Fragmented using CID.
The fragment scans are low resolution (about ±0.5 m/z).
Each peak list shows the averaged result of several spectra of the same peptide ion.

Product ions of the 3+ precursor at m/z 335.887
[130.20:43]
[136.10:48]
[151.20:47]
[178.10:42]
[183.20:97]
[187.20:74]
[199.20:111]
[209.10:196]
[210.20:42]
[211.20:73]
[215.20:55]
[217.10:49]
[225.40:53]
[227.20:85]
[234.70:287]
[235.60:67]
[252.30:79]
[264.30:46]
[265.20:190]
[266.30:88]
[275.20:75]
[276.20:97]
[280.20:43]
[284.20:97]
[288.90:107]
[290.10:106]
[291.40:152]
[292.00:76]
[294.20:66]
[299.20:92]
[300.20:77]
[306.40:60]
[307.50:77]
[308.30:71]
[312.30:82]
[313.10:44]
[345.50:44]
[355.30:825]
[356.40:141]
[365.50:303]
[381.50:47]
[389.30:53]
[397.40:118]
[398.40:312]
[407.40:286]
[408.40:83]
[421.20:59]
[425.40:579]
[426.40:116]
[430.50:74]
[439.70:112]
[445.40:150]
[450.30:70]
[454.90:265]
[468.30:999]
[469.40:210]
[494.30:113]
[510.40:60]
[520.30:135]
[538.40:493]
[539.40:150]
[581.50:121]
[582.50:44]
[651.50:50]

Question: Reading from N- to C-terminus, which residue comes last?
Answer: K = lysine.

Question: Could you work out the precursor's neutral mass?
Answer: (m/z − 1.00728) × 3 = 1004.639 Da.

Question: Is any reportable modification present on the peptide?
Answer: Modifications to report: none.

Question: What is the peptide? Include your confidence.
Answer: PLTILLAHK, probability 0.99

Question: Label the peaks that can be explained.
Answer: y1-NH3 at 130.20, a2 at 183.20, b2 at 211.20, y4^2+ at 234.70, y2 at 284.20, y5^2+ at 291.40, b3 at 312.30, y3 at 355.30, y3 M+1 at 356.40, y7^2+ at 398.40, b4 at 425.40, b4 M+1 at 426.40, b8^2+ at 430.50, y8^2+ at 454.90, y4 at 468.30, y4 M+1 at 469.40, b5 at 538.40, b5 M+1 at 539.40, y5 at 581.50, y5 M+1 at 582.50, b6 at 651.50